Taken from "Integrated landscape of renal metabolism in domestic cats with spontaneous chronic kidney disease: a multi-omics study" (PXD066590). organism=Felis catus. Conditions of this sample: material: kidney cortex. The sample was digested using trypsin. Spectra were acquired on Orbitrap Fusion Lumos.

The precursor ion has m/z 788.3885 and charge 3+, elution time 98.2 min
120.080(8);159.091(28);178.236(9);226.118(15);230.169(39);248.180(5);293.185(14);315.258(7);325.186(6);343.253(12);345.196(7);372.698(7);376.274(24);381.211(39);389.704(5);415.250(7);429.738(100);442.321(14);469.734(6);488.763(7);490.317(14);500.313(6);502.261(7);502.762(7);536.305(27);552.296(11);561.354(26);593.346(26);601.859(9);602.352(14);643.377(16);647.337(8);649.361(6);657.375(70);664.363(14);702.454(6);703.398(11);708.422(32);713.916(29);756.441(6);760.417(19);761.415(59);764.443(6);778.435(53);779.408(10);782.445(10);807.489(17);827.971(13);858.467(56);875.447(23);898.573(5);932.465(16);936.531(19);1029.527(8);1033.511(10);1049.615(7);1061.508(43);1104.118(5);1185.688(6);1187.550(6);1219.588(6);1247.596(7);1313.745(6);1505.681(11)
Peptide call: (tmt)-LVC(cam)TGN(deam)GEWSGNPPQC(cam)K(tmt) (confident)
Modified residues: a TMT 6/10/11-plex tag on the N-terminus, carbamidomethylation on C3, deamidation on N6, carbamidomethylation on C16 and a TMT 6/10/11-plex tag on K17
Molecular formula: C95[13C]8H161N25[15N]2O32S2
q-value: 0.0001
Protein match: Sushi domain-containing protein (LOC102899273, A0ABI7W8L8)
Location: 216-232
Organism: Felis catus
Neutral mass: 2362.144 Da
Peak labels: y1 = 376.274 | y2 = 536.305 | y3 = 664.363 | y4 = 761.415 | y4++ = 381.211 | y5 = 858.467 | y5++ = 429.738 | y7 = 1029.527 | b1 = 343.253 | b2 = 442.321 | b3 = 602.352 | b4 = 703.398 | b5 = 760.417 | b6 = 875.447 | b7 = 932.465 | b8 = 1061.508 | b9 = 1247.596 | b12 = 1505.681 | y3-NH3 = 647.337 | y4-NH3++ = 372.698 | a1 = 315.258 | a8 = 1033.511 | a9 = 1219.588 | int. PQ = 226.118 | imm. W = 159.091 | tag ion = 230.169